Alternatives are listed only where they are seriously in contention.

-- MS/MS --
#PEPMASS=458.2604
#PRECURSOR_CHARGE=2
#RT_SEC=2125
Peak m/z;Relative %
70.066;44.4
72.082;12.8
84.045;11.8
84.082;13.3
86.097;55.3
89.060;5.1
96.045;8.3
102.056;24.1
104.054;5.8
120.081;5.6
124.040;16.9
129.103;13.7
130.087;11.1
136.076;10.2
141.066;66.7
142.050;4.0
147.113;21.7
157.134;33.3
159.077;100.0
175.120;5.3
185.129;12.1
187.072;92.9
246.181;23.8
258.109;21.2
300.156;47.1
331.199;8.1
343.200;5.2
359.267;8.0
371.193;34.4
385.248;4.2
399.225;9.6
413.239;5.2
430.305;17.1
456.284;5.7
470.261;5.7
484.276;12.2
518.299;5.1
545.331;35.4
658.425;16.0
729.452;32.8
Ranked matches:
* GEAIDALVK, 0.99
Chemical formula: C40H70N10O14 | Precursor error: -1.1 ppm | Share of listed intensity explained: 74% | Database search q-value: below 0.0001 | Protein: Replication factor C subunit 3 (FUG_LOCUS355990, A0A4U9FAU9) | Location: 796-804 | Stretches of unproven order: G1-E2
Explained peaks:
72.082 → imm(V)
84.045 → imm(E-H2O)
84.082 → imm(K-NH3)
86.097 → imm(L/I)
102.056 → imm(E)
129.103 → y1-H2O
130.087 → y1-NH3
147.113 → y1
157.134 → int(AI-CO)
159.077 → a2
185.129 → int(AI)
187.072 → b2
246.181 → y2
258.109 → b3
300.156 → int(AID)
343.200 → a4
359.267 → y3
371.193 → b4
399.225 → int(DALV)
413.239 → int(IDAL)
430.305 → y4
545.331 → y5
729.452 → y7

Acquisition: Taxonomy: Fusarium graminearum. Digestion of the proteins employed trypsin. MS instrument: Q Exactive.